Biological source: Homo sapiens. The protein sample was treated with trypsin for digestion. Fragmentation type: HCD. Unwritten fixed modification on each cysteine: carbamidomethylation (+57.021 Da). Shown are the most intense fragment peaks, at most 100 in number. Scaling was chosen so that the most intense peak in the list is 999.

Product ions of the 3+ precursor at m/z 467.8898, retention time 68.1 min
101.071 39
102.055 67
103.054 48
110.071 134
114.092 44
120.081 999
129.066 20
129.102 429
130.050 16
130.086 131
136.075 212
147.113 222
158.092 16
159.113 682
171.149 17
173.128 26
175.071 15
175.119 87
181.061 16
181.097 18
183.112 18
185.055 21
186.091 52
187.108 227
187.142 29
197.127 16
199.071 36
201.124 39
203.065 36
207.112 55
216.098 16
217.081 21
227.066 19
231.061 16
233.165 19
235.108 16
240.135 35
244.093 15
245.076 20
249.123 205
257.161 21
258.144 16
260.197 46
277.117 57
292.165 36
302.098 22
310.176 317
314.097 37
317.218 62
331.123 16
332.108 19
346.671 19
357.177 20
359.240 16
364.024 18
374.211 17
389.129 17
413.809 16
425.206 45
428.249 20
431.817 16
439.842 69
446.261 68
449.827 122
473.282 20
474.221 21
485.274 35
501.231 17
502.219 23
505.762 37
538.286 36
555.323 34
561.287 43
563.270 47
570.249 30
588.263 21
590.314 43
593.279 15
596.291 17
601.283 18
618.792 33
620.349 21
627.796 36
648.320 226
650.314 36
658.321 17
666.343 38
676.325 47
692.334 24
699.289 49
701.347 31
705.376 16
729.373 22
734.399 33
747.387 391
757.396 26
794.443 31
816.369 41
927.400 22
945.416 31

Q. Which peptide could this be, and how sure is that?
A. FEDSEKQIDYK
Probability: 0.99

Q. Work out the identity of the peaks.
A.
101.07	immonium Q
102.06	immonium E
120.08	immonium F
129.10	y1-H2O
130.09	y1-NH3
136.08	immonium Y
147.11	y1
249.12	a2
277.12	b2
292.17	y2-H2O
310.18	y2
314.10	internal EDS-H2O
332.11	internal EDS
357.18	internal QID
425.21	y3
485.27	internal KQID
505.76	y8++
538.29	y4
563.27	y9++
618.79	y10-H2O++
627.80	y10++
666.34	y5
794.44	y6